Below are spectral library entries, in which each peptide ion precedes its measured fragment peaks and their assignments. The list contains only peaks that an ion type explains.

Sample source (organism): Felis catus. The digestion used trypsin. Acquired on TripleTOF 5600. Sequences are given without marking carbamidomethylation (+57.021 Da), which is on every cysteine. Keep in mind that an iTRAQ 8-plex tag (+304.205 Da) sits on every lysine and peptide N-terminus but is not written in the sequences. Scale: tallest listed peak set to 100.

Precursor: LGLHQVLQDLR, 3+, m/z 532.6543
m/z: 101.0707 Int.: 5 immonium Q / m/z: 110.0727 Int.: 95 immonium H / m/z: 158.0936 Int.: 9 y1-NH3 / m/z: 175.1201 Int.: 31 y1 / m/z: 244.0941 Int.: 10 int QD /
m/z: 266.1256 Int.: 10 int HQ / m/z: 271.1784 Int.: 12 y2-NH3 / m/z: 288.2050 Int.: 100 y2 / m/z: 305.2123 Int.: 13 whole tag / m/z: 357.1799 Int.: 10 int LQD /
m/z: 390.3031 Int.: 8 a1 / m/z: 418.2959 Int.: 44 b1 / m/z: 475.3182 Int.: 84 b2 / m/z: 560.4074 Int.: 36 a3 / m/z: 588.4023 Int.: 66 b3 /
m/z: 644.3732 Int.: 18 y5 / m/z: 697.4623 Int.: 9 a4 / m/z: 725.4617 Int.: 10 b4 / m/z: 743.4328 Int.: 35 y6 / m/z: 853.5150 Int.: 17 b5 /
m/z: 854.4854 Int.: 5 y7-NH3 / m/z: 871.4949 Int.: 16 y7
Certainty: near certain, 99%

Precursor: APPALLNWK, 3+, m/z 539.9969
m/z: 159.0923 Int.: 23 immonium W / m/z: 266.1500 Int.: 12 int PPA / m/z: 305.2127 Int.: 13 whole tag / m/z: 348.2568 Int.: 6 a1 / m/z: 376.2458 Int.: 100 b1 /
m/z: 379.2350 Int.: 14 int PPAL / m/z: 451.3148 Int.: 27 y1 / m/z: 473.2999 Int.: 8 b2 / m/z: 637.3950 Int.: 8 y2 / m/z: 641.3928 Int.: 27 b4 /
m/z: 751.4246 Int.: 6 y3 / m/z: 754.4701 Int.: 10 b5
Certainty: near certain, 99%

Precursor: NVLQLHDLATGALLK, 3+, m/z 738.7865
m/z: 110.0722 Int.: 49 immonium H / m/z: 305.2115 Int.: 20 whole tag / m/z: 366.1739 Int.: 20 int LHD / m/z: 419.2502 Int.: 46 b1 / m/z: 451.3115 Int.: 70 y1 /
m/z: 490.3278 Int.: 21 a2 / m/z: 518.3208 Int.: 68 b2 / m/z: 564.3973 Int.: 34 y2 / m/z: 631.4052 Int.: 46 b3 / m/z: 759.4608 Int.: 93 b4 /
m/z: 805.5524 Int.: 16 y5 / m/z: 872.5497 Int.: 60 b5 / m/z: 977.6224 Int.: 17 y7 / m/z: 1124.6322 Int.: 100 b7 / m/z: 1237.7198 Int.: 26 b8 /
m/z: 1308.7474 Int.: 18 b9
Certainty: near certain, 99%

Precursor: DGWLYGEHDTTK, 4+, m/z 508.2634
m/z: 110.0714 Int.: 62 immonium H / m/z: 136.0758 Int.: 71 immonium Y / m/z: 159.0921 Int.: 85 immonium W / m/z: 160.0935 Int.: 21 immonium W isotope / m/z: 253.0918 Int.: 26 int HD /
m/z: 420.2407 Int.: 73 b1 / m/z: 451.3179 Int.: 62 y1 / m/z: 477.2578 Int.: 100 b2 / m/z: 635.3477 Int.: 48 a3 / m/z: 653.4098 Int.: 18 y3 /
m/z: 663.3421 Int.: 66 b3 / m/z: 768.4345 Int.: 20 y4 / m/z: 905.5101 Int.: 16 y5 / m/z: 1091.5610 Int.: 17 y7 / m/z: 1254.6321 Int.: 19 y8
Certainty: near certain, 99%

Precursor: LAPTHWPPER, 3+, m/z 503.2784
m/z: 110.0719 Int.: 100 immonium H / m/z: 159.0930 Int.: 48 immonium W / m/z: 175.1211 Int.: 48 y1 / m/z: 227.1042 Int.: 14 int PE / m/z: 384.1953 Int.: 12 y3-NH3 /
m/z: 418.2962 Int.: 80 b1 / m/z: 489.3356 Int.: 57 b2 / m/z: 498.2728 Int.: 82 y4 / m/z: 510.2605 Int.: 16 y8++ / m/z: 669.4319 Int.: 16 b4-H2O /
m/z: 684.3408 Int.: 17 y5 / m/z: 687.4256 Int.: 15 b4
Certainty: near certain, 99%